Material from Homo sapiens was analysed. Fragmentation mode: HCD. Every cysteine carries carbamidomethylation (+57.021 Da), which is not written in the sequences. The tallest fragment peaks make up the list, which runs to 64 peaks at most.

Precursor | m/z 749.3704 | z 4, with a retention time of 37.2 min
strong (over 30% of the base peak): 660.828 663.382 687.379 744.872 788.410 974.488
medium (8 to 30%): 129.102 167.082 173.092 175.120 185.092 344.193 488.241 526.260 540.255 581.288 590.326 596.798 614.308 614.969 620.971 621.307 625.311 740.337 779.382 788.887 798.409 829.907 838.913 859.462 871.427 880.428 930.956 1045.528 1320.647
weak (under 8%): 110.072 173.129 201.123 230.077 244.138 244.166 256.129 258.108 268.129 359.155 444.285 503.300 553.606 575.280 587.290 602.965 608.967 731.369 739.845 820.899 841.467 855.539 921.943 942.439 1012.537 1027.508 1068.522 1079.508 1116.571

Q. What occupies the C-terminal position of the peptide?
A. It is arginine (R).

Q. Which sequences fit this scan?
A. {"SRPAMAPGSSHLGAPASTTTAADATPSGSLAR": 0.99}

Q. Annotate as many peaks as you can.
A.
* 687.379 = y7
* 660.828 = b14^2
* 744.872 = b16^2
* 974.488 = y10
* 779.382 = b17-H2O^2
* 859.462 = y9
* 1045.528 = y11
* 344.193 = y7^2
* 829.907 = b18-H2O^2
* 540.255 = b11^2
* 625.311 = b13^2
* 930.956 = b20-H2O^2
* 596.798 = b12^2
* 1320.647 = b14
* 614.308 = b6
* 590.326 = y6
* 175.120 = y1
* 880.428 = b19-H2O^2
* 167.082 = internal PS-H2O
* 185.092 = internal PS
* 838.913 = b18^2
* 173.092 = internal TA
* 1116.571 = y12
* 110.072 = immonium H
* 359.155 = internal TAAD
* 173.129 = internal SL-CO
* 1068.522 = b23^2
* 244.138 = b2
* 258.108 = internal AAD
* 201.123 = internal SL
* 1027.508 = y11-H2O
* 503.300 = y5
* 256.129 = internal PAS
* 1079.508 = b11
* 942.439 = b10

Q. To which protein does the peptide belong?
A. Coronin-1B (CORO1B, Q9BR76), residues 415 to 446.

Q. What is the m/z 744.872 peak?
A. Ion b16^2 is the peak at m/z 744.872: the first 16 residues (SRPAMAPGSSHLGAPA), charge 2+.